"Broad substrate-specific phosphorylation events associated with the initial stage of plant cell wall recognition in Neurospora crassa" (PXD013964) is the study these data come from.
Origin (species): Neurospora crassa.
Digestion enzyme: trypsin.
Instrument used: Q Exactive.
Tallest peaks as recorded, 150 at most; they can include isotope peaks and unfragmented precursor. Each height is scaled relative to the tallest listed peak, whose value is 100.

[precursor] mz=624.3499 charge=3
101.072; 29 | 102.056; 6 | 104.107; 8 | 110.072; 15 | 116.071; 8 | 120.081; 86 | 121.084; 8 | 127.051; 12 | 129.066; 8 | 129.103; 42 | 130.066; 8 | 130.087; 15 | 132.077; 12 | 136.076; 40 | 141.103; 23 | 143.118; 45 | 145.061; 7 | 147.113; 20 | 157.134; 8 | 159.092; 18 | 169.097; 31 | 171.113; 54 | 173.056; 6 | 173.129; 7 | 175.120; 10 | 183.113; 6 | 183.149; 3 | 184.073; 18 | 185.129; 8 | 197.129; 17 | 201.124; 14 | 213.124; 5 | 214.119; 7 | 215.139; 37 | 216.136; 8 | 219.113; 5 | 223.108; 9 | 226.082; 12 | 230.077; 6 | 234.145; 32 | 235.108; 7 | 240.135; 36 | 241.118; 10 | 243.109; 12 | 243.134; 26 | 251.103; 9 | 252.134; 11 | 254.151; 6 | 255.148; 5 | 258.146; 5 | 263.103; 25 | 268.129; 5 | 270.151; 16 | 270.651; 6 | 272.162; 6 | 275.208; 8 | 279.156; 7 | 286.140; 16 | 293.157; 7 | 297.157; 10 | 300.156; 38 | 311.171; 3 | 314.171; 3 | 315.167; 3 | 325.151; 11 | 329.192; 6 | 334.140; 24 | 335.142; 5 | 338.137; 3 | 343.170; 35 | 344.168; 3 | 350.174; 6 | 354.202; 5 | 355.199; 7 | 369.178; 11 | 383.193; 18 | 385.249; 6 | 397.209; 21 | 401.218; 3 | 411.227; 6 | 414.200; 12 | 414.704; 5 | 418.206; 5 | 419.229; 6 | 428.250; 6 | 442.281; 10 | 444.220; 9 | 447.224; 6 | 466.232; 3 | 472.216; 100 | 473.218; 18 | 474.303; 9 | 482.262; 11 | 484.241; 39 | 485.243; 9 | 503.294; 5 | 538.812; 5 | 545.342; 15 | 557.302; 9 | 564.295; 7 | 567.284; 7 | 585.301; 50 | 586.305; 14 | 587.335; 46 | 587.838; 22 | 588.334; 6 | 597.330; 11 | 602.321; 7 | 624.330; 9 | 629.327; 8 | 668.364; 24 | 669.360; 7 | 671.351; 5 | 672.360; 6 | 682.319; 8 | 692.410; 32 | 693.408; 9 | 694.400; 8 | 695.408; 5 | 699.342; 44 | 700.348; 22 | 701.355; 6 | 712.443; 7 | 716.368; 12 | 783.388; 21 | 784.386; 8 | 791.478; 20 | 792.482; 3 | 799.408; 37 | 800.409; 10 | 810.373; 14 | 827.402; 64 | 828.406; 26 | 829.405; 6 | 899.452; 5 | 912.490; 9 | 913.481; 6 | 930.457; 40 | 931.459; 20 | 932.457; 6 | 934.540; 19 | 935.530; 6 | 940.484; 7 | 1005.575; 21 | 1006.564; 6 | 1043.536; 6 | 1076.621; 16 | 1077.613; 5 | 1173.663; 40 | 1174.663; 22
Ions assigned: 147.11 y1; 275.21 y2; 474.30 y4; 545.34 y5; 692.41 y6; 791.48 y7; 934.54 y8; 1005.58 y9; 503.29 y9^2+; 1076.62 y10; 538.81 y10^2+; 1173.66 y11; 587.34 y11^2+; 173.06 b2; 286.14 b3; 129.10 y1-H2O; 130.09 y1-NH3; 268.13 b3-H2O; 325.15 b4-H2O; 567.28 b6-H2O; 145.06 a2; 258.15 a3; 240.14 PAA internal; 300.16 GIE internal; 314.17 AE(me)V internal; 383.19 PAAE(me) internal; 411.23 EIPA internal; 418.21 FAAQ internal; 482.26 PAAE(me)V internal; 629.33 PAAE(me)VF internal; 101.07 immonium Q; 102.06 immonium E; 120.08 immonium F; 121.08 immonium F isotope; 587.84 y11^2+ isotope; 588.33 y11^2+ 2nd isotope; 693.41 y6 isotope; 792.48 y7 isotope; 1174.66 y11 isotope
Match: GDLGIEIPAAE(me)VFAAQKK 0.90
PTMs: methylation on E11; Formula: C85H139N21O26; Calculated monoisotopic mass: 1870.0200 Da; Precursor mass error: +4.2 ppm; Explained intensity: 30%; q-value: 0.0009; Source protein: Pyruvate kinase (ace-8, Q7RVA8); Protein's organism: Neurospora crassa; Measured neutral mass: 1870.028 Da; Residues the ladder does not order: G1-D2, G4-I7, A15-Q16